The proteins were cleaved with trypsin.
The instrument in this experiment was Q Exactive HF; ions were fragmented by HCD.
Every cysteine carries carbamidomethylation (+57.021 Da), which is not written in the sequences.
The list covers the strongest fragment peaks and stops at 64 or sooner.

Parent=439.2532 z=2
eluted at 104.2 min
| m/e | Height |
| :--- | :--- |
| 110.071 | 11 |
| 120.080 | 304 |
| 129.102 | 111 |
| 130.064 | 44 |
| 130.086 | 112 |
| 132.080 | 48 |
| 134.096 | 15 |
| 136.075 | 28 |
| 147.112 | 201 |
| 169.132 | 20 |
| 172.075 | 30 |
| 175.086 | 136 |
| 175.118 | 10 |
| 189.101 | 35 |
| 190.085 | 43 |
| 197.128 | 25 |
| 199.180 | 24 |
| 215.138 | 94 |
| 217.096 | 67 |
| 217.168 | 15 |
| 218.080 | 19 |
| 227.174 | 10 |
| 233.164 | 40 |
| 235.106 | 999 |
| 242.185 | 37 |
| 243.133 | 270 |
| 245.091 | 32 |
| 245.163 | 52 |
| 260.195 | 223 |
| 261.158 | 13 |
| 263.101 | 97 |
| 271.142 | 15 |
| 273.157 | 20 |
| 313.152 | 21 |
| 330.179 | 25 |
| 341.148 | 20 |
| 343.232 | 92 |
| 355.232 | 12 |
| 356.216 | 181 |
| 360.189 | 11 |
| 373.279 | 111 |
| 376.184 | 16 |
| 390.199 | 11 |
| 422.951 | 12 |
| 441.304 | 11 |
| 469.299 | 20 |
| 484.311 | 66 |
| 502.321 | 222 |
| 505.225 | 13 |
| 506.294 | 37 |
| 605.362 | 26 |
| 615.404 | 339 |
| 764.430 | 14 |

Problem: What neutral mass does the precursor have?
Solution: 876.492 Da, which is the difference m/z − 1.00728 multiplied by 2.

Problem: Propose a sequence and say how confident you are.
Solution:
1. DFIEILK [99%]

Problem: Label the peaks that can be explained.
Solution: 147.112: y1, 260.195: y2, 373.279: y3, 502.321: y4, 615.404: y5, 263.101: b2, 376.184: b3, 505.225: b4, 129.102: y1-H2O, 130.086: y1-NH3, 242.185: y2-H2O, 484.311: y4-H2O, 245.091: b2-H2O, 235.106: a2, 199.180: internal IL-CO, 215.138: internal IE-CO, 227.174: internal IL, 233.164: internal FI-CO, 243.133: internal IE, 261.158: internal FI, 356.216: internal IEI, 390.199: internal FIE, 469.299: internal IEIL, 120.080: immonium F

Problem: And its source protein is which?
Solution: Glutathione S-transferase U19 (GSTU19, Q9ZRW8, Arabidopsis thaliana), residues 127 to 133; it is shared, with other genes numbering 1.

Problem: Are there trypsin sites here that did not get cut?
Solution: It has none.